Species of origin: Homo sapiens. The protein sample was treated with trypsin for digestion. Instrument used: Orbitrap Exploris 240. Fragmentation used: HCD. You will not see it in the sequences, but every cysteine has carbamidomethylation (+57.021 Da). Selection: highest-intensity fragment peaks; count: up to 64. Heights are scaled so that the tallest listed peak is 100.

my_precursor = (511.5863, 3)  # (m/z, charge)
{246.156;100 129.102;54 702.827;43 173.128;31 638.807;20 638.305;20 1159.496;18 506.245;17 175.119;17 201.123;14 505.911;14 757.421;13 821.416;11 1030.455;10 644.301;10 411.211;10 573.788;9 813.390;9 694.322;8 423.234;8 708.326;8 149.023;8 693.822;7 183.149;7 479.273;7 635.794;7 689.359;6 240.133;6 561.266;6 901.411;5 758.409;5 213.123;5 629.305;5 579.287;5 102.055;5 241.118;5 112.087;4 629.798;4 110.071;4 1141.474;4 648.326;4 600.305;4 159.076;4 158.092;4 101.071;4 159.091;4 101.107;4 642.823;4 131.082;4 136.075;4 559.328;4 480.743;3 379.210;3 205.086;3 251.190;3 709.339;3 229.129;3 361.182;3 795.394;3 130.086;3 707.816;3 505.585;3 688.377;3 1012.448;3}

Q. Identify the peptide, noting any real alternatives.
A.
- KEEWDRKAEDAR - almost certain

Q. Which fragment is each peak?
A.
y1: 175.119
y2: 246.156
y3: 361.182
y5: 561.266
y6: 689.359
y7++: 423.234
y8++: 480.743
y9++: 573.788
y10++: 638.305
y11++: 702.827
b10++: 644.301
y1-NH3: 158.092
y2-NH3: 229.129
y10-H2O++: 629.305
y10-NH3++: 629.798
y11-H2O++: 693.822
y11-NH3++: 694.322
b2-H2O: 240.133
b2-NH3: 241.118
b10-NH3++: 635.794
a1: 101.107
prec-H2O+++: 505.585
prec-NH3+++: 505.911
imm E: 102.055
imm R-NH3: 112.087
imm W: 159.091
prec-NH3+++ M+1: 506.245
y10++ M+1: 638.807

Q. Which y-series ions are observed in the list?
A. y1, y2, y3, y5, y6, y7, y8, y9, y10 and y11.

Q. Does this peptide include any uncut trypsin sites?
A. 3 missed, following K1, R6 and K7.